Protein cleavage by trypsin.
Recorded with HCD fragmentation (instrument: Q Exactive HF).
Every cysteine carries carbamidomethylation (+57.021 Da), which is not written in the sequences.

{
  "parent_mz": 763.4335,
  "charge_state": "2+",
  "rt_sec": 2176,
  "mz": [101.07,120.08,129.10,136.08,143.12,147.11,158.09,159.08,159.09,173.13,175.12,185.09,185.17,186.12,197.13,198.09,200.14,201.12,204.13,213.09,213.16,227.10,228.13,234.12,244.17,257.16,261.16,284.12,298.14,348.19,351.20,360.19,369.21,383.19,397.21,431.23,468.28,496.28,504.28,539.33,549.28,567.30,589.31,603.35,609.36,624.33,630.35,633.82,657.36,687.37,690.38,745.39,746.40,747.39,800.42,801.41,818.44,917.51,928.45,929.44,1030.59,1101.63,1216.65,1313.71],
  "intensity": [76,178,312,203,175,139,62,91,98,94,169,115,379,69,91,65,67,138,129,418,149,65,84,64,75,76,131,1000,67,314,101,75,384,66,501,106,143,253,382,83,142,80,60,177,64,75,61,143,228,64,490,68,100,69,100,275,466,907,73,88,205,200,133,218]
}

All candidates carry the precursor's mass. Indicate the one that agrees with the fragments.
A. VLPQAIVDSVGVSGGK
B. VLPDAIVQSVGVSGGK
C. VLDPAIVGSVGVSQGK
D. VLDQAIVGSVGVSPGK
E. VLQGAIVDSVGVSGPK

The answer is B, VLPDAIVQSVGVSGGK. Matched b and y ions: 11 for A, 17 for B, 11 for C, 5 for D and 5 for E.

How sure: 0.99
Ion assignments: 101.07 immonium Q, 129.10 y1-H2O, 147.11 y1, 185.09 PD-CO internal, 185.17 a2, 186.12 y2-H2O, 200.14 VQ-CO internal, 204.13 y2, 213.09 PD internal, 213.16 b2, 228.13 VQ internal, 261.16 y3, 284.12 PDA internal, 348.19 y4, 397.21 LPDA internal, 468.28 a5, 496.28 b5, 504.28 y6, 603.35 y7, 609.36 b6, 624.33 PDAIVQ internal, 657.36 y14^2, 690.38 y8, 800.42 y9-H2O, 801.41 y9-NH3, 818.44 y9, 917.51 y10, 1030.59 y11, 1101.63 y12, 1216.65 y13, 1313.71 y14